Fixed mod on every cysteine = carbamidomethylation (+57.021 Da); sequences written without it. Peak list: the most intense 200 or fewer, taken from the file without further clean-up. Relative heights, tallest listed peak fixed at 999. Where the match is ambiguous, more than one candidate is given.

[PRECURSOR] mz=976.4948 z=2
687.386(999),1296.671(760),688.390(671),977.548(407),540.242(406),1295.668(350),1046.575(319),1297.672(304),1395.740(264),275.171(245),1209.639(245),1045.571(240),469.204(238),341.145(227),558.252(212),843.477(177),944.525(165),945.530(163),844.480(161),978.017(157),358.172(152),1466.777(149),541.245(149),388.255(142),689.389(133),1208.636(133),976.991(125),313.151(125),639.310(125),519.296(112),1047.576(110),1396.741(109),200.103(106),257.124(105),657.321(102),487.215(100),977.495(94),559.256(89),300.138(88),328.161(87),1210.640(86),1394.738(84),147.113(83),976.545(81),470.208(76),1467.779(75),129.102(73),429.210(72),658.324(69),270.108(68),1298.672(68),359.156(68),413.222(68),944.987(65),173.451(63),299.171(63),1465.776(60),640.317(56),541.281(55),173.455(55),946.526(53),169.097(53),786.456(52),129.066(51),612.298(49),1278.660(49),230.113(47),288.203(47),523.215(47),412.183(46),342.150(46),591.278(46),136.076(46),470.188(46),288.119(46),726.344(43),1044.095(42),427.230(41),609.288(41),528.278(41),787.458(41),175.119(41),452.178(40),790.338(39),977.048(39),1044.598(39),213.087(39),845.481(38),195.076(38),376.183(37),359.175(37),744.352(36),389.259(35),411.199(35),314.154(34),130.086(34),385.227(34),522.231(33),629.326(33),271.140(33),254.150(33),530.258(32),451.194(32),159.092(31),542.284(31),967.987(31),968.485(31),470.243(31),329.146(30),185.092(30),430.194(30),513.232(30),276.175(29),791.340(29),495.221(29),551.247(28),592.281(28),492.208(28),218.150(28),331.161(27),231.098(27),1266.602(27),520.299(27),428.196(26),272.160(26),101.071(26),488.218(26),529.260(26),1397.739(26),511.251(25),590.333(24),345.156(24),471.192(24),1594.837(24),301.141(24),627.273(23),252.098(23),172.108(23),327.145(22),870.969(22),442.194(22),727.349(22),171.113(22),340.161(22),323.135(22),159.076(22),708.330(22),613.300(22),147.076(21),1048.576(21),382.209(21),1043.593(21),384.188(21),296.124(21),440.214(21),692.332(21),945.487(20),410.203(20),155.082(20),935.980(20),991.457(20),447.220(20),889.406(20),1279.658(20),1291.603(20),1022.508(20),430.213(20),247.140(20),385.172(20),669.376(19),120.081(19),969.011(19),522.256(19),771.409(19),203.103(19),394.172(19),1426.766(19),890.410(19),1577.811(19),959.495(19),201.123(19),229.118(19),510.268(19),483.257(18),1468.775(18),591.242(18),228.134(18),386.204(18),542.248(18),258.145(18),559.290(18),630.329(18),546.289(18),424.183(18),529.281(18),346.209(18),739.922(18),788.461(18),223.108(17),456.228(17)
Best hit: ETGAQAVSYTTGVPAMIGAK
Confidence: very high
Modifications: none; Calculated monoisotopic mass: 1950.9721 Da; Error: +1.5 ppm; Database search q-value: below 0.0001; Precursor neutral mass: 1950.975 Da; Order not fixed by the main ion series: E1-T2
What each peak is:
101.071,Imm-Q
129.066,GA internal
129.102,y1-H2O
130.086,y1-NH3
136.076,Imm-Y
147.113,y1
159.076,TG internal
169.097,PA internal
171.113,AV internal
172.108,AQ-CO internal
200.103,AQ internal
201.123,y2-NH3
203.103,a2
213.087,b2-H2O
218.150,y2
230.113,TGA internal
231.098,b2
254.150,GVP internal
257.124,GAQ internal
258.145,y3-NH3
270.108,b3-H2O
271.140,AQA internal
275.171,y3
276.175,y3 M+1
288.119,b3
299.171,QAV internal
300.138,PAM internal
301.141,PAM internal M+1
328.161,GAQA internal
331.161,a4
341.145,b4-H2O
342.150,b4-H2O M+1
358.172,TGAQ internal
359.156,b4
359.175,TGAQ internal M+1
386.204,QAVS internal
388.255,y4
389.259,y4 M+1
413.222,PAMI internal
469.204,b5-H2O
470.188,b5-NH3
470.208,b5-H2O M+1
470.243,PAMIG internal
471.192,b5-NH3 M+1
487.215,b5
488.218,b5 M+1
519.296,y5
520.299,y5 M+1
530.258,a6
540.242,b6-H2O
541.245,b6-H2O M+1
541.281,PAMIGA internal
542.248,b6-H2O M+2
542.284,PAMIGA internal M+1
558.252,b6
559.256,b6 M+1
590.333,y6
629.326,a7
630.329,a7 M+1
639.310,b7-H2O
640.317,b7-H2O M+1
657.321,b7
658.324,b7 M+1
687.386,y7
688.390,y7 M+1
689.389,y7 M+2
726.344,b8-H2O
727.349,b8-H2O M+1
744.352,b8
786.456,y8
787.458,y8 M+1
788.461,y8 M+2
843.477,y9
844.480,y9 M+1
845.481,y9 M+2
889.406,b9-H2O
890.410,b9-H2O M+1
944.525,y10
945.530,y10 M+1
946.526,y10 M+2
967.987,parent-NH3²⁺
968.485,parent-NH3²⁺ M+1
1045.571,y11
1208.636,y12
1295.668,y13
1394.738,y14
1465.776,y15

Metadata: The study covers Sulfurospirillum multivorans and Sulfurospirillum cavolei NBRC 109482. The sample: material: cells; extract: crude extract, short SDS gel cleanup. The digesting enzyme was trypsin. The instrument was Orbitrap Fusion, and the fragmentation method was HCD.